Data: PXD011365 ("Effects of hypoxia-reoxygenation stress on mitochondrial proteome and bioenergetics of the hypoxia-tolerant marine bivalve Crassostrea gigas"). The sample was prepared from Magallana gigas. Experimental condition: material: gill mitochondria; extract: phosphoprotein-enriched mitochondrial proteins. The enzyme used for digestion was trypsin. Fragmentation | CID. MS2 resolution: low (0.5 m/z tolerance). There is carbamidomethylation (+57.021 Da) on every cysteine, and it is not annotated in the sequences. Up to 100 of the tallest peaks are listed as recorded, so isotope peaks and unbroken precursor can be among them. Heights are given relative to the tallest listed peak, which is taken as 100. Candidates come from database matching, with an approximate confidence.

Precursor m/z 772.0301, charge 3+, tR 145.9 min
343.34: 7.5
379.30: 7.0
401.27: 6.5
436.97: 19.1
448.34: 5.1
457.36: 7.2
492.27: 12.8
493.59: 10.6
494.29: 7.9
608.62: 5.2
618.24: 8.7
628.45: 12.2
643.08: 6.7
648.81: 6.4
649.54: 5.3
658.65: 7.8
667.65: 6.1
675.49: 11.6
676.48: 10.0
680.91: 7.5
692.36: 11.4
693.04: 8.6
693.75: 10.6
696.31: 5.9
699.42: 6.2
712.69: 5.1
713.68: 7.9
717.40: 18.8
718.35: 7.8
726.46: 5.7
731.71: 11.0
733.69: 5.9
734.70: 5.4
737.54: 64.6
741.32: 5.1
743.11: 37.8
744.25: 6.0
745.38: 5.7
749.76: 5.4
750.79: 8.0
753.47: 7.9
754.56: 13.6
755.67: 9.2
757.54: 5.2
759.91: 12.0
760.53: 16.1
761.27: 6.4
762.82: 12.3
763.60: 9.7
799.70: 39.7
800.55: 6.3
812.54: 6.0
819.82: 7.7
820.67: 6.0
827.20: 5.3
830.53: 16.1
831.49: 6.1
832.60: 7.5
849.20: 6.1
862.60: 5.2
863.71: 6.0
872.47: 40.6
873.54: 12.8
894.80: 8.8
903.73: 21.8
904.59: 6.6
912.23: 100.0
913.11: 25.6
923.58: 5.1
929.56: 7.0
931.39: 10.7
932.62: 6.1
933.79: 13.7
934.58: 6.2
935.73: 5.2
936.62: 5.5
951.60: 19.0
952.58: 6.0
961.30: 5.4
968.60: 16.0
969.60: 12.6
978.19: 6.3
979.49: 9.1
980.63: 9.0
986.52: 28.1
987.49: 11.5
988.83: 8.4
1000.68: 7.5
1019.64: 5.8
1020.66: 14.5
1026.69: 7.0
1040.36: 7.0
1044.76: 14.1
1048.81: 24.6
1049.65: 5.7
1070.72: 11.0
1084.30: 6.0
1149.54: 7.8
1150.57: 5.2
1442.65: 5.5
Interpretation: SMCLPGALTSFYNPFGNNPAR
Probability correct: 99%
Modified residues: only the fixed ones
Chemical formula: C102H152N28O30S2
Calculated mass: 2313.0671 Da
Precursor error: +0.6 ppm
Backbone bonds with an ion: 12 of 20
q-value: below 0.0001
Residues the ladder does not order: S1-M2, C3-L4, P5-A7, S10-F11, P14-F15, G16-N17, P19-A20
Assigned peaks:
mz,ion
343.34,y3 +PAR
457.36,y4 +N
628.45,y6 +GN
872.47,y8 +PF
436.97,y8++
986.52,y9 +N
1149.54,y10 +Y
692.36,y12++ +SF
743.11,y13++ +T
799.70,y14++ +L
912.23,y17++ +PGA
1048.81,y19++ +CL
492.27,b4
717.40,b7 +PGA
830.53,b8 +L
931.39,b9 +T
1442.65,b13
929.56,b17++
1070.72,b20++ +NPA
699.42,b7-H2O
812.54,b8-H2O
968.60,y18++ or y9-H2O
718.35,b7 isotope
831.49,b8 isotope
873.54,y8 isotope
987.49,y9 isotope
1150.57,y10 isotope